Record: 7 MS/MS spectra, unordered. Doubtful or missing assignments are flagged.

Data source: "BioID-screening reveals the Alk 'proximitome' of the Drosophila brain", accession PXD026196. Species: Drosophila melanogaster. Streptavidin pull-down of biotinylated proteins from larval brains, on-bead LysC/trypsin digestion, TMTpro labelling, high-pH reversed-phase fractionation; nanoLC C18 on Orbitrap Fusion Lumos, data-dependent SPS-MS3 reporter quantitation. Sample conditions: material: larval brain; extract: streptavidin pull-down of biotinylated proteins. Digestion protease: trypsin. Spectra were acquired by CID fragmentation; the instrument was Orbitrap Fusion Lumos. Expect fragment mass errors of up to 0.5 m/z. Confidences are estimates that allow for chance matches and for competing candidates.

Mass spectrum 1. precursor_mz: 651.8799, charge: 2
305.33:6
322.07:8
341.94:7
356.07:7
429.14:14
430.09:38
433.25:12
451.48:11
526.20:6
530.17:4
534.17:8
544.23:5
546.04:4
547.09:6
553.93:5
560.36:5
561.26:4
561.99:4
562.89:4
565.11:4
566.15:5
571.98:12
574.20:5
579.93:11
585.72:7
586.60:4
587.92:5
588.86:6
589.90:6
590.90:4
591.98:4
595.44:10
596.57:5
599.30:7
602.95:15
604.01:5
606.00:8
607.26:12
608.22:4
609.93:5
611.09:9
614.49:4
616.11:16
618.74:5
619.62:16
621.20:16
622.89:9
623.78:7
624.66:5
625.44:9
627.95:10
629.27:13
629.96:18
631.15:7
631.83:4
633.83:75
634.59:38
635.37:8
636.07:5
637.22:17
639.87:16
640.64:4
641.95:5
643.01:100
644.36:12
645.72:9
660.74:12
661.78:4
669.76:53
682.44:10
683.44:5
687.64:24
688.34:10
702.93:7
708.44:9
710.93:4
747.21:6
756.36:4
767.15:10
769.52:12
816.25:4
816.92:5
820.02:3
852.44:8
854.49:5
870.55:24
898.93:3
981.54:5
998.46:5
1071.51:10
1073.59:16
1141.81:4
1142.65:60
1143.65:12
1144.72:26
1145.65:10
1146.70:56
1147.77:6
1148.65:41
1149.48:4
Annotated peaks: 451.48 y1; 595.44 y3; 682.44 y4; 769.52 y5; 870.55 y6; 433.25 b1; 621.20 b3; 708.44 b4; 643.01 parent-H2O++; 596.57 y3 iso1; 683.44 y4 iso1
Potential peptides: {"[TMTpro]-QTSSGSK[TMTpro]": 0.25}

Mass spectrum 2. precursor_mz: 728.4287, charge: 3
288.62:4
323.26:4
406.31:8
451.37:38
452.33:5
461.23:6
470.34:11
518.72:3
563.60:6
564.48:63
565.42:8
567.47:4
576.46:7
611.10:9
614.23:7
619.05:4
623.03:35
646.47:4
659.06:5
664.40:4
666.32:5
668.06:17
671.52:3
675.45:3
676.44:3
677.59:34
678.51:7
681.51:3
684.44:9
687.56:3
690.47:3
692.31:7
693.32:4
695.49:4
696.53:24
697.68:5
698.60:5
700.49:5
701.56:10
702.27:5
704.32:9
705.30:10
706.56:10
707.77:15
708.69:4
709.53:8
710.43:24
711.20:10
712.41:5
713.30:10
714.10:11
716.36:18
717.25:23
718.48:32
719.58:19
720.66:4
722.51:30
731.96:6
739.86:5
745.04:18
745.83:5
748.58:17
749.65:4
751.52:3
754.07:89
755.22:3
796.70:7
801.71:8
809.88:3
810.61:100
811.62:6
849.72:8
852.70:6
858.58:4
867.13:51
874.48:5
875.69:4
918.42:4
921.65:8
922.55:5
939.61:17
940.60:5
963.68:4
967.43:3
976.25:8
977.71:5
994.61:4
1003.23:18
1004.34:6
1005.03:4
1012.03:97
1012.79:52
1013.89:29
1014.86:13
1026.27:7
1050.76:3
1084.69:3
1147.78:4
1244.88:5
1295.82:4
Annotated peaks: 451.37 y1; 564.48 y2; 677.59 y3; 748.58 y4; 849.72 y5; 963.68 y6; 1050.76 y7; 1147.78 y8; 1244.88 y9; 623.03 y9++; 576.46 b2; 939.61 b5; 470.34 b5++; 567.47 b7++; 611.10 b8++; 668.06 b9++; 718.48 b10++; 754.07 b11++; 810.61 b12++; 867.13 b13++; 671.52 b3-H2O; 921.65 b5-H2O; 709.53 b10-H2O++; 745.04 b11-H2O++; 801.71 b12-H2O++; 722.51 parent-H2O+++; 452.33 y1 iso1; 678.51 y3 iso1; 749.65 y4 iso1; 940.60 b5 iso1
Potential peptides: {"[TMTpro]-RDLYSPPSNTAILK[TMTpro]": 0.99}
Mods: a TMTpro tag on the N-terminus and a TMTpro tag on K14
Formula: C86[13C]14H165N21[15N]4O28
Precursor error: +1.6 ppm

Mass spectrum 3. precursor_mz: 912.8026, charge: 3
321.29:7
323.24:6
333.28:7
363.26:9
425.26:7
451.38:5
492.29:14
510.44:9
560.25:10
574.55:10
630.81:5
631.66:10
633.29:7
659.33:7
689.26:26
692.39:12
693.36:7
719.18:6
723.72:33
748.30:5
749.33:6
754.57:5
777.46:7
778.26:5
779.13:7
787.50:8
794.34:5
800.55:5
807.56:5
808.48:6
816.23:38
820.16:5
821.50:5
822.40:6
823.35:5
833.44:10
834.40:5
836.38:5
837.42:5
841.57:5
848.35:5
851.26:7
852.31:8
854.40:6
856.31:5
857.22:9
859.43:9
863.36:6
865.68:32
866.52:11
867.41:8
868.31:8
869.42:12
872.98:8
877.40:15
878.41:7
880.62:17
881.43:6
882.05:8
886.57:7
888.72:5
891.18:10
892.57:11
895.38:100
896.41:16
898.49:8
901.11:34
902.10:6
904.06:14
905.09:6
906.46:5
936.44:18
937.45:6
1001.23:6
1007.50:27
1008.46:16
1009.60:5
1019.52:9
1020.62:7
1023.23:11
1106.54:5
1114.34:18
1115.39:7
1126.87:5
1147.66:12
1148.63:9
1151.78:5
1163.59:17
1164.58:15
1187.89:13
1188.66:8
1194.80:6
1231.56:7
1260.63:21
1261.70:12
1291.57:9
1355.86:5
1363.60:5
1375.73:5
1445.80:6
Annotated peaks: 363.26 y3; 492.29 y4; 692.39 y6; 821.50 y7; 936.44 y8; 1007.50 y9; 1106.54 y10; 1163.59 y11; 1291.57 y12; 859.43 y16++; 777.46 b4; 906.46 b5; 1019.52 b6; 510.44 b6++; 1147.66 b7; 1260.63 b8; 1445.80 b10; 723.72 b10++; 816.23 b12++; 865.68 b13++; 901.11 b14++; 1023.23 b16++; 1187.89 b19++; 1114.34 b18-H2O++; 693.36 y6 iso1; 937.45 y8 iso1; 1008.46 y9 iso1; 1020.62 b6 iso1; 1148.63 b7 iso1; 1164.58 y11 iso1; 1261.70 b8 iso1
Potential peptides: {"[TMTpro]-TELEELQINAQGVADESLESTR": 0.90}
Mods: a TMTpro tag on the N-terminus
Formula: C108[13C]7H191N29[15N]2O45
Precursor error: +2.7 ppm

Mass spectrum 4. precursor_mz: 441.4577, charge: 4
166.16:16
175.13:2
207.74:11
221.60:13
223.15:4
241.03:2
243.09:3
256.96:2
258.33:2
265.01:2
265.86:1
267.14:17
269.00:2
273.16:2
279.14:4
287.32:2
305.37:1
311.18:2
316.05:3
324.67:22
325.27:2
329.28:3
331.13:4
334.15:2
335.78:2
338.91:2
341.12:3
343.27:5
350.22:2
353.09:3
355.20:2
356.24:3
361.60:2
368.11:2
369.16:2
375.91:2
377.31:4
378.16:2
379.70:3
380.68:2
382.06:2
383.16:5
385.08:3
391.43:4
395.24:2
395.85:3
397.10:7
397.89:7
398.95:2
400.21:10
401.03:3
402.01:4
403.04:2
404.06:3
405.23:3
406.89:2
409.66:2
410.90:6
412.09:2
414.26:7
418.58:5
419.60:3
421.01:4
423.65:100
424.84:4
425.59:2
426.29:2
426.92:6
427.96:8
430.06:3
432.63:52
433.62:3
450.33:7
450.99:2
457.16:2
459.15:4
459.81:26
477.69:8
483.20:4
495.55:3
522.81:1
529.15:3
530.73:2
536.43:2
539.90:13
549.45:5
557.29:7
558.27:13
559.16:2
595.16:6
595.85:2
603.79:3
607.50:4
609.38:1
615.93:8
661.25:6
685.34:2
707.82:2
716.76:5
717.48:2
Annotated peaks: 331.13 y2; 166.16 y2++; 267.14 y4++; 324.67 y5++; 539.90 y9++; 221.60 b1++; 557.29 b2; 685.34 b3; 400.21 b4++; 558.27 b7++; 615.93 b8++
Potential peptides: {"[TMTpro]-HDQNNSDDSDRR": 0.98}
Mods: a TMTpro tag on the N-terminus
Formula: C61[13C]7H108N24[15N]2O29
Precursor error: +3.7 ppm

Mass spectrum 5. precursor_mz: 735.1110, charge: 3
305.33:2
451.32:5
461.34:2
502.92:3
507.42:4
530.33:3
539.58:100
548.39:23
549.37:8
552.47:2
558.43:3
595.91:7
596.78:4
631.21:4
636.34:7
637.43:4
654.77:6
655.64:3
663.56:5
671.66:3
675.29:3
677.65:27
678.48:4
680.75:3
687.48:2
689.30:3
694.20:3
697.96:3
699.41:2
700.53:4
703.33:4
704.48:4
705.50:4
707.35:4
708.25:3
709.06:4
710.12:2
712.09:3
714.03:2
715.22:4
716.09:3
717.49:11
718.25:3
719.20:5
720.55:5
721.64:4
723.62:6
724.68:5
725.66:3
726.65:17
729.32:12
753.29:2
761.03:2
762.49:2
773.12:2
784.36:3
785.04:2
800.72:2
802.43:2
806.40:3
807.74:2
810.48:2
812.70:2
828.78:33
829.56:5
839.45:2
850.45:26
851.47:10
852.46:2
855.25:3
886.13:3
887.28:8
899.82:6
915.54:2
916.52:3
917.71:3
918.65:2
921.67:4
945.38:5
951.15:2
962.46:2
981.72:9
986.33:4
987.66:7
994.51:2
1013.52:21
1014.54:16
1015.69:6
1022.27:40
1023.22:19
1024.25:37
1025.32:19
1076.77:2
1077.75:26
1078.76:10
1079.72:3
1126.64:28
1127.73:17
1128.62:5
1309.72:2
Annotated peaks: 451.32 y1; 548.39 y2; 1077.75 y4; 539.58 y4++; 595.91 y5++; 677.65 y6++; 636.34 b3; 850.45 b5; 1013.52 b6; 1126.64 b7; 828.78 b9++; 717.49 b4-H2O; 729.32 parent-H2O+++; 549.37 y2 iso1; 851.47 b5 iso1; 1014.54 b6 iso1; 1078.76 y4 iso1; 1127.73 b7 iso1
Potential peptides: {"[TMTpro]-TTEVDYIPK[TMTpro]PK[TMTpro]": 0.95}
Mods: a TMTpro tag on the N-terminus, a TMTpro tag on K9 and a TMTpro tag on K11
Formula: C83[13C]21H170N16[15N]6O28
Precursor error: +1.4 ppm

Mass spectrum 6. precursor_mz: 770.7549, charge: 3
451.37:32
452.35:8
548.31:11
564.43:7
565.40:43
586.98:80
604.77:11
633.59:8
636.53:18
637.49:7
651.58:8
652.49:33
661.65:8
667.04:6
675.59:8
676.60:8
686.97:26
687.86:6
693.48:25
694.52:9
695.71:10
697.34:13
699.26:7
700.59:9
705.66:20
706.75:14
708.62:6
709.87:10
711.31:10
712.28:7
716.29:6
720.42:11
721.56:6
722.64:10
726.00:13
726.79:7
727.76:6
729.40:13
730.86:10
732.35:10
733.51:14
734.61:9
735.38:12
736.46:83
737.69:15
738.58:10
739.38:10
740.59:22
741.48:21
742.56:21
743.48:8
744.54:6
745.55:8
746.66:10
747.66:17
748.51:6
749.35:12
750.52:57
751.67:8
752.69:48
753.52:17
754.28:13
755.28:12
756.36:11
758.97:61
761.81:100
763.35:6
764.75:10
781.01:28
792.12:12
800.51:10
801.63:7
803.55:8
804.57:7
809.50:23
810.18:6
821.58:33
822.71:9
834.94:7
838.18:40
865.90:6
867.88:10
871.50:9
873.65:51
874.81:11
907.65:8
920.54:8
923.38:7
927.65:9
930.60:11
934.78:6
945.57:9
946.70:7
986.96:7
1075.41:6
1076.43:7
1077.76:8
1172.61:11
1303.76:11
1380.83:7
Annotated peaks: 451.37 y1; 565.40 y2; 636.53 y3; 693.48 y4; 750.52 y5; 821.58 y6; 920.54 y7; 945.57 b6; 1172.61 b8; 586.98 b8++; 1303.76 b9; 652.49 b9++; 745.55 b11++; 781.01 b12++; 809.50 b13++; 838.18 b14++; 873.65 b15++; 930.60 b16++; 733.51 y5-NH3; 803.55 y6-H2O; 686.97 b10-H2O++; 736.46 b11-H2O++; 800.51 b13-H2O++; 452.35 y1 iso1; 637.49 y3 iso1; 694.52 y4 iso1; 751.67 y5 iso1; 822.71 y6 iso1; 946.70 b6 iso1
Potential peptides: {"[TMTpro]-GQNNNLNIMSVAGGANK[TMTpro]": 0.99}
Mods: a TMTpro tag on the N-terminus and a TMTpro tag on K17
Formula: C84[13C]14H166N26[15N]4O31S
Precursor error: +0.9 ppm

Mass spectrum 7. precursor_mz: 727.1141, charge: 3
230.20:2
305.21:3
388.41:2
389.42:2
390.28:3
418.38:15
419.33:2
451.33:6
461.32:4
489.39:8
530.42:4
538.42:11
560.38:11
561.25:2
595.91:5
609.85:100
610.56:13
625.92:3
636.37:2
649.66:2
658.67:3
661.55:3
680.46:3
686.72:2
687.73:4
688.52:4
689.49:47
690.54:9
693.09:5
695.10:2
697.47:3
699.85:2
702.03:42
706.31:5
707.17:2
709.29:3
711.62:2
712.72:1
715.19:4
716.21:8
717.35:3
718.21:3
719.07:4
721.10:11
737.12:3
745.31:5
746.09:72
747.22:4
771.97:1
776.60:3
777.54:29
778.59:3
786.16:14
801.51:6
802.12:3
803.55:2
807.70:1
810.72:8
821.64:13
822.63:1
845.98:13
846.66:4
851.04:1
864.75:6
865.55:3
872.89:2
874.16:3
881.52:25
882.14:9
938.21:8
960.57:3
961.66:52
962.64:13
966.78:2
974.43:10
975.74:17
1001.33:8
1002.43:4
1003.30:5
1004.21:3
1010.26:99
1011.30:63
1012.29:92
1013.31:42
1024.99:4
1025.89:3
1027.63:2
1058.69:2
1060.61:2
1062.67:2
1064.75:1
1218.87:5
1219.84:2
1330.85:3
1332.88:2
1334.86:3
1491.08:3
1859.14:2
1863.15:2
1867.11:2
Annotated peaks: 451.33 y1; 538.42 y2; 305.21 y3++; 680.46 y4; 777.54 y5; 389.42 y5++; 961.66 y7; 697.47 y8++; 1491.08 y9; 746.09 y9++; 810.72 y10++; 845.98 y11++; 881.52 y12++; 418.38 b1; 489.39 b2; 560.38 b3; 689.49 b4; 1218.87 b6; 609.85 b6++; 658.67 b7++; 702.03 b8++; 786.16 b10++; 821.64 b11++; 737.12 y9-H2O++; 801.51 y10-H2O++; 693.09 b8-H2O++; 390.28 a1; 461.32 a2; 721.10 parent-H2O+++; 419.33 b1 iso1; 561.25 b3 iso1; 690.54 b4 iso1; 778.59 y5 iso1; 962.64 y7 iso1; 1219.84 b6 iso1
Potential peptides: {"[TMTpro]-LAAEPK[TMTpro]PSPAASK[TMTpro]": 0.99}
Mods: a TMTpro tag on the N-terminus, a TMTpro tag on K6 and a TMTpro tag on K13
Formula: C80[13C]21H170N18[15N]6O27
Precursor error: +0.5 ppm